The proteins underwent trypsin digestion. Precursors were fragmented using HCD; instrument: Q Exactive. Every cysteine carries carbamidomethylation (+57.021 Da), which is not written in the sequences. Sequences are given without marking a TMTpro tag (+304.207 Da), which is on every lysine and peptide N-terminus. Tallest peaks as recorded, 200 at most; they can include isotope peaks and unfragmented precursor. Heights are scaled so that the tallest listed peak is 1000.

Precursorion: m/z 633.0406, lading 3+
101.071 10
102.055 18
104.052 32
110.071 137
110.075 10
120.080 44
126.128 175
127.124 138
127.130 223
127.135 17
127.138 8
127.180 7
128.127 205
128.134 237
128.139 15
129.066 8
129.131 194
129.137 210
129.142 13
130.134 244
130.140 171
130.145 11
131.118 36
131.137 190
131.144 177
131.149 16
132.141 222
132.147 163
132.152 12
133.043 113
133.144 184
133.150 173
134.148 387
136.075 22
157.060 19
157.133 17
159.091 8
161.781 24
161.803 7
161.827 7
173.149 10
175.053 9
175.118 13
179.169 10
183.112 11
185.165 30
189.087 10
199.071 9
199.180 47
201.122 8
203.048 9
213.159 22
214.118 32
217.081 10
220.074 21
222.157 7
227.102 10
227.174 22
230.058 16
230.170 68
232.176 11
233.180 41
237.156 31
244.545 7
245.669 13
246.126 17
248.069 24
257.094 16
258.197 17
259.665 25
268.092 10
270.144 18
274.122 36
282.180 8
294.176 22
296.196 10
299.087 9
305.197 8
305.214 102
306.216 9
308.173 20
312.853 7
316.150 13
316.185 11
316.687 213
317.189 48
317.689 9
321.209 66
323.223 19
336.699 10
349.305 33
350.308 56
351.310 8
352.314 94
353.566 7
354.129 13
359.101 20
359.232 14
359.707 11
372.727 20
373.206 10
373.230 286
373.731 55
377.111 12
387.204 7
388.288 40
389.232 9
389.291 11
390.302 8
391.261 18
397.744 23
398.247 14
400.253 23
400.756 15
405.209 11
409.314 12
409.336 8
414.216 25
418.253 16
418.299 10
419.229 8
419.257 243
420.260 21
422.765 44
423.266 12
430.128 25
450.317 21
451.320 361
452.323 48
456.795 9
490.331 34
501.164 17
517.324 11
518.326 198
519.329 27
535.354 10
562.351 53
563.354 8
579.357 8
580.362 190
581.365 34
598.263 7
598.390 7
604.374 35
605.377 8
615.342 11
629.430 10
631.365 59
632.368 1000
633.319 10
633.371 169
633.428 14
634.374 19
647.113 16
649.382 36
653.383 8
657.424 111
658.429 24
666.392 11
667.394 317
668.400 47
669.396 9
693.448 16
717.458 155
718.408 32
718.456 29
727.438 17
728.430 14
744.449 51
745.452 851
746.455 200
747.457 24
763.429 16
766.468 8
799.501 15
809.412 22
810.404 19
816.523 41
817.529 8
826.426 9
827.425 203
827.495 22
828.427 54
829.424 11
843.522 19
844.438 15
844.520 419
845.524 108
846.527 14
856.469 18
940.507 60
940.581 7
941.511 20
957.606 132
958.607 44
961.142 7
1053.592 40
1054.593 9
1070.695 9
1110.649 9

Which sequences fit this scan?
NVNLVLLCSEK
Estimated confidence: firm, 99%

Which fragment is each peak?
y1 = 451.320, y2 = 580.362, y3 = 667.394, y4 = 827.425, y4^2 = 414.216, y5 = 940.507, y6 = 1053.592, b1 = 419.257, b2 = 518.326, b4 = 745.452, b5 = 844.520, b6 = 957.606, b7 = 1070.695, y2-H2O = 562.351, y3-H2O = 649.382, y4-H2O = 809.412, y4-NH3 = 810.404, y4-H2O^2 = 405.209, b3-NH3 = 615.342, b4-H2O = 727.438, b4-NH3 = 728.430, b5-NH3 = 827.495, b6-NH3 = 940.581, a1 = 391.261, a2 = 490.331, a3 = 604.374, a4 = 717.458, a5 = 816.523, int. LV-CO = 185.165, int. SE-CO = 189.087, int. SE-H2O = 199.071, int. LL-CO = 199.180, int. LV = 213.159, int. VN = 214.118, int. SE = 217.081, int. CS-CO = 220.074, int. LL = 227.174, int. CS-H2O = 230.058, int. LC-CO = 246.126, int. CS = 248.069, int. LC = 274.122, int. CSE-H2O = 359.101, int. CSE = 377.111, int. LLC = 387.204, E immonium = 102.055, C(cam) immonium = 133.043, cleaved tag = 305.214, reporter = 126.128, reporter = 127.124, reporter = 127.130, reporter = 127.135, reporter = 127.138, reporter = 128.127, reporter = 128.134, reporter = 128.139, reporter = 129.131, reporter = 129.137, reporter = 129.142, reporter = 130.134, reporter = 130.140, reporter = 130.145, reporter = 131.137, reporter = 131.144, reporter = 131.149, reporter = 132.141, reporter = 132.147, reporter = 132.152, reporter = 133.144, reporter = 133.150, reporter = 134.148, cleaved tag iso1 = 306.216, b1 iso1 = 420.260, y1 iso1 = 452.323, b2 iso1 = 519.329, y2-H2O iso1 = 563.354, y2 iso1 = 581.365, a3 iso1 = 605.377, y3 iso1 = 668.400, a4 iso1 = 718.456, b4 iso1 = 746.455, b4 iso2 = 747.457, a5 iso1 = 817.529, y4 iso1 = 828.427, y4 iso2 = 829.424, b5 iso1 = 845.524, b5 iso2 = 846.527, y5 iso1 = 941.511, b6 iso1 = 958.607, y6 iso1 = 1054.593

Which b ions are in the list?
b1, b2, b4, b5, b6 and b7.

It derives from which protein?
Zinc finger RNA-binding protein (ZFR, Q96KR1), residues 805 to 815.